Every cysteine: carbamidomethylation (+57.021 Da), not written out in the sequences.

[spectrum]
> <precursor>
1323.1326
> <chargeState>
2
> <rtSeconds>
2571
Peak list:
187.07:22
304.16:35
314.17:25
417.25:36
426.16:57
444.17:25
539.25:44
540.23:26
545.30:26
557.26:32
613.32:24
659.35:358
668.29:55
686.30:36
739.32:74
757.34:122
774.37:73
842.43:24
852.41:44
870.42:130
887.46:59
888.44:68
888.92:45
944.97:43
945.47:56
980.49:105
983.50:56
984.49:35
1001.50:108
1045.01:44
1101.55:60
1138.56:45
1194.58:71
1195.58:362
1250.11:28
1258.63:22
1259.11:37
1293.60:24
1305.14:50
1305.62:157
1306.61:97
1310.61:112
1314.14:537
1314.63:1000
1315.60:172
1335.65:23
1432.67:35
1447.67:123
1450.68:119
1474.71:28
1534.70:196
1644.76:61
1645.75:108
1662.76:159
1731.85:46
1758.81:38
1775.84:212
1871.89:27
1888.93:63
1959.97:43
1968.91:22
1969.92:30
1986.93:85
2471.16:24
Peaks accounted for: 304.16 [y2 +ER]; 417.25 [y3 +L]; 545.30 [y4 +Q]; 659.35 [y5 +N]; 774.37 [y6 +D]; 887.46 [y7 +L]; 1001.50 [y8 +N]; 1138.56 [y9 +H]; 1195.58 [y10 +G]; 1310.61 [y11 +D]; 1447.67 [y12 +H]; 1534.70 [y13 +S]; 1662.76 [y14 +Q]; 1775.84 [y15 +I]; 1888.93 [y16 +I]; 944.97 [y16²⁺]; 1959.97 [y17 +A]; 980.49 [y17²⁺]; 1045.01 [y18²⁺ +E]; 1101.55 [y19²⁺ +L]; 1194.58 [y21²⁺ +GE]; 444.17 [b4]; 557.26 [b5 +L]; 686.30 [b6 +E]; 757.34 [b7 +A]; 870.42 [b8 +I]; 983.50 [b9 +I]; 1335.65 [b12 +QSH]; 1450.68 [b13 +D]; 1644.76 [b15 +GH]; 1758.81 [b16 +N]; 1871.89 [b17 +L]; 1986.93 [b18 +D]; 2471.16 [b22]; 1645.75 [y14-NH3]; 1250.11 [y22-NH3²⁺]; 426.16 [b4-H2O]; 539.25 [b5-H2O]; 540.23 [b5-NH3]; 668.29 [b6-H2O]; 739.32 [b7-H2O]; 852.41 [b8-H2O]; 1432.67 [b13-H2O]; 1968.91 [b18-H2O]; 842.43 [a8]; 1314.14 [precursor-H2O²⁺]; 1314.63 [precursor-NH3²⁺]; 187.07 [int. GE]; 314.17 [int. LEA]; 945.47 [y16²⁺ M+1]; 984.49 [b9 M+1]; 1969.92 [b18-H2O M+1]
Candidate sequences:
* EQGELEAIIQSHDGHNLDNQLER 99%
PTMs: none
Intensity explained: 87%
Bond coverage: 20 of 22
Protein match: Energy-dependent translational throttle protein EttA (ettA, A0A6L9JRA0)
Location: 124-146
Taxon: Photorhabdus laumondii
Observed mass: 2644.251 Da

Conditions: The sample material stems from Photorhabdus laumondii. Protease: trypsin. The instrument in this experiment was Q Exactive.